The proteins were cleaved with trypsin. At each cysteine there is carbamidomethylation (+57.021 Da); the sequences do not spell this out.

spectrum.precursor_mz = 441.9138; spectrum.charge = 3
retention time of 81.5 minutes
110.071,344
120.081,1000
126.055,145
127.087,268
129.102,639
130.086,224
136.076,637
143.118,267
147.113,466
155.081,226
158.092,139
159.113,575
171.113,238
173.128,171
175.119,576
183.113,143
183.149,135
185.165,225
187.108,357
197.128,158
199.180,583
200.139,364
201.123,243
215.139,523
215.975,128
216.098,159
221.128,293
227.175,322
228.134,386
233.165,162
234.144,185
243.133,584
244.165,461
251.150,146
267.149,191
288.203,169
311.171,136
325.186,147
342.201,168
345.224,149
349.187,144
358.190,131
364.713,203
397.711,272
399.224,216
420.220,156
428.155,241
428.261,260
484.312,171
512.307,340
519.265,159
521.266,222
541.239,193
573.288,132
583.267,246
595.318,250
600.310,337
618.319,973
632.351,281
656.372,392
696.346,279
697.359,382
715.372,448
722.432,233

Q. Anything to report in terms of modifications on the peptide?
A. None.

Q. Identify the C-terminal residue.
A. R, that is, arginine.

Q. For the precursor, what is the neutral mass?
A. Take the m/z, subtract 1.00728, multiply what remains by 3, and you get 1322.720 Da.

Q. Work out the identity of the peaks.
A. 175.119 = y1 | 420.220 = y4 | 521.266 = y5 | 618.319 = y6 | 715.372 = y7 | 358.190 = y7 2+ | 243.133 = b2 | 342.201 = b3 | 512.307 = b5 | 158.092 = y1-NH3 | 600.310 = y6-H2O | 697.359 = y7-H2O | 349.187 = y7-H2O 2+ | 397.711 = y8-H2O 2+ | 215.139 = a2 | 484.312 = a5 | 399.224 = internal EVLG

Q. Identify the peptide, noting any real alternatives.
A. IEVLGPPPTSGTR, 0.99